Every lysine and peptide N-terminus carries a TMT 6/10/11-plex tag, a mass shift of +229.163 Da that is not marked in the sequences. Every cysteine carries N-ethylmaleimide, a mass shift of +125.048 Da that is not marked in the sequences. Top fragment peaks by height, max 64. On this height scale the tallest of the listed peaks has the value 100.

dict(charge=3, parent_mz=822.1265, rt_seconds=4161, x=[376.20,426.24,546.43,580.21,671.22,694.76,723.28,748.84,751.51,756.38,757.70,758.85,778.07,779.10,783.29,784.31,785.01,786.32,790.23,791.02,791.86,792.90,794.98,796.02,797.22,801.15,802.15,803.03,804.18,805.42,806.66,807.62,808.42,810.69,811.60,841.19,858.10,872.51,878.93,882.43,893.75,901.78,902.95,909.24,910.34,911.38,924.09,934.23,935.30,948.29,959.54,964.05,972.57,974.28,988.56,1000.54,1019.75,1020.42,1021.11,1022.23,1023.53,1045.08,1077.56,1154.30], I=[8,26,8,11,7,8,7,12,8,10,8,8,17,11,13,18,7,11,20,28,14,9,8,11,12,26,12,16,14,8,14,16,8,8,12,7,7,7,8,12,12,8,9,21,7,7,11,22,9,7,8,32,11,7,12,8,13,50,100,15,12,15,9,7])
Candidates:
  GSQGPPGPIGPPGLIGEQGIPGPR | 90%
Mods: only the fixed ones; Molecular formula: C107[13C]4H179N30[15N]O32; Mass error: +5.7 ppm; Explained intensity: 14%; Cleavages seen: 5 of 23; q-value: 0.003; Taxon: Mus musculus; Neutral mass: 2463.358 Da; Stretches of unproven order: G1-G10, P11-L14, E17-I20, P21-R24
Ion assignments: y(4) at 426.24, b(15)²⁺ at 778.07, b(16)²⁺ at 806.66, b(9) or b(20)²⁺ at 1020.42, y(10) at 1023.53, b(10) at 1077.56

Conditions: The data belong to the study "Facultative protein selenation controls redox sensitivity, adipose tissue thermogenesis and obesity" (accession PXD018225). The sample was sourced from Mus musculus. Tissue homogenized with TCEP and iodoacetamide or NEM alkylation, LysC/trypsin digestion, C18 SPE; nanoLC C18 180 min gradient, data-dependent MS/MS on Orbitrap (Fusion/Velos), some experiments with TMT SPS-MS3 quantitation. Proteolysis: trypsin. Fragment spectra were generated by CID and measured on LTQ Orbitrap Velos. MS2 resolution: low (0.5 m/z tolerance).